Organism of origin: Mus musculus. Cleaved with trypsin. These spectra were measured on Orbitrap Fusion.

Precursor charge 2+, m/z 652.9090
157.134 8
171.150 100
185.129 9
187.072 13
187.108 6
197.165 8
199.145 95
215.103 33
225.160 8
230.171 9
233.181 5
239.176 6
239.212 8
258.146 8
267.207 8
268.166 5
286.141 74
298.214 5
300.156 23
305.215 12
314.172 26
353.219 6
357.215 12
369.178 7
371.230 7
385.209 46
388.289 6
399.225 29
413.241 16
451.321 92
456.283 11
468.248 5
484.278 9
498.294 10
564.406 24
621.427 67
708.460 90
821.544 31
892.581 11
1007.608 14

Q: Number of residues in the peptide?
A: Residues: 10.

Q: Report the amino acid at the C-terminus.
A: Residue: lysine (K).

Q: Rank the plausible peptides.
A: {"VVVDALSGLK(tmtpro)": 0.99}

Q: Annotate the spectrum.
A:
a2	171.15
b2	199.15
y1	451.32
y4	708.46
internal VDA	286.14
y3	621.43
internal VVDA	385.21
internal VD	215.10
y5	821.54
internal VDAL	399.23
internal VVD	314.17
y2	564.41
internal DAL	300.16
b4	413.24
y7	1007.61
internal DA	187.07
intact tag	305.22
a5	456.28
y6	892.58
b5	484.28
internal AL	185.13
internal AL-CO	157.13
internal LSG	258.15
internal LSGL	371.23
internal VD-CO	187.11
b3	298.21

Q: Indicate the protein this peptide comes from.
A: Creatine kinase U-type, mitochondrial (Ckmt1, P30275), residues 191 to 200.

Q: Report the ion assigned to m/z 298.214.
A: That peak, m/z 298.214, is b3: the first 3 residues (VVV), charge 1+.

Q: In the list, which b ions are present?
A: b2, b3, b4 and b5.

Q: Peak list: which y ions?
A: y1, y2, y3, y4, y5, y6 and y7.